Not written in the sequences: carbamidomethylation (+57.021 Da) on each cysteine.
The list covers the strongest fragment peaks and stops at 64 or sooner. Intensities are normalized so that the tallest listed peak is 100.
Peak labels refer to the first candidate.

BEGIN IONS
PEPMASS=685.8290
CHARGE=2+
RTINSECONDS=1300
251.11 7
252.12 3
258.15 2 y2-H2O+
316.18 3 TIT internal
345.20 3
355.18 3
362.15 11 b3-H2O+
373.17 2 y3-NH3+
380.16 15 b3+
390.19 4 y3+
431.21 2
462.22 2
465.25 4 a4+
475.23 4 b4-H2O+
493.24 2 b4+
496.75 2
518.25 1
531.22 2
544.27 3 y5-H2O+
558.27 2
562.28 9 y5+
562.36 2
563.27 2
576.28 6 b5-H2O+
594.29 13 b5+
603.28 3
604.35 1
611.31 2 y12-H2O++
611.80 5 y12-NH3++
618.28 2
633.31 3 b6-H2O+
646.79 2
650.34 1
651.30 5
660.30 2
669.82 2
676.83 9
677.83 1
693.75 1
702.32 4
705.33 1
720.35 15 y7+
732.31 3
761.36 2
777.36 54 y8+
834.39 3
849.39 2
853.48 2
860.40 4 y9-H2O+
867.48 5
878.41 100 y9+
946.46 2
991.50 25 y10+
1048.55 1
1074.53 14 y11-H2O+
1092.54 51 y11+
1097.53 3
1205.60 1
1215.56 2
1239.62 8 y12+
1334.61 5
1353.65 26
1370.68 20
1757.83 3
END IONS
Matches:
  MFTITGSATANEK, probability 0.99
Formula: C58H95N15O21S
Theoretical neutral mass: 1369.6548 Da
Precursor error: -8.3 ppm
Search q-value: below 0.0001
Observed mass: 1369.643 Da

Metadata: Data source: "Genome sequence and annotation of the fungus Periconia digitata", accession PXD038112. Sample: Periconia digitata. The proteins had been digested by trypsin. The experiment used timsTOF Pro as its mass spectrometer.